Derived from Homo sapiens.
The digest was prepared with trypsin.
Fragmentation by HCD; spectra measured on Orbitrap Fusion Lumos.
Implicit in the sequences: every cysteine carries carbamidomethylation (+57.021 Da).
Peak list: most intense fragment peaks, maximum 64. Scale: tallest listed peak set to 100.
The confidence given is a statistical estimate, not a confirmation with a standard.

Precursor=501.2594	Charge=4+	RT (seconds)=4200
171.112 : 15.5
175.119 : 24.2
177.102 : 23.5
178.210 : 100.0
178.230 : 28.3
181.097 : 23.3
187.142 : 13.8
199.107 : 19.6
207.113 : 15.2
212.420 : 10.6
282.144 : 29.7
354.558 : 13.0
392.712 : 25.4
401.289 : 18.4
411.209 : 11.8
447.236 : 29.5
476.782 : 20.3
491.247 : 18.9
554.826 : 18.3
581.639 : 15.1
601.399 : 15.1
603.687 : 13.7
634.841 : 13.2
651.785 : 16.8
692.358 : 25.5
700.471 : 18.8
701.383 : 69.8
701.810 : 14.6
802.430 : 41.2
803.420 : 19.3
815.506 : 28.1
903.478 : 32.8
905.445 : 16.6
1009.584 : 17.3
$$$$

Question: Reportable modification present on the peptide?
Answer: Modified: yes (a diglycine remnant of ubiquitin on K3).

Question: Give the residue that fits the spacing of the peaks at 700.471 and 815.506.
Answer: Taking the difference yields 115.035, in agreement with aspartate (D), residue mass 115.027.

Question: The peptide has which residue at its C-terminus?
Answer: R = arginine.

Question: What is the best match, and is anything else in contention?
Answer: GFK[GG]ATDCVGHDVVTLLR
Conf.: confident, 99%
Competing matches: n/a

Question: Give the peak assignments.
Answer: y1 175.119; a2 177.102; y3 401.289; b3 447.236; y8^2+ 476.782; y10^2+ 554.826; y5 601.399; y11^2+ 634.841; b11^2+ 651.785; y12^2+ 692.358; y6 700.471; y7 815.506; b16-H2O^2+ 905.445; y9 1009.584

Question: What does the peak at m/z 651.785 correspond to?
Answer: At m/z 651.785: b11^2+, corresponding to the first 11 residues (GFKATDCVGHD), charge 2+.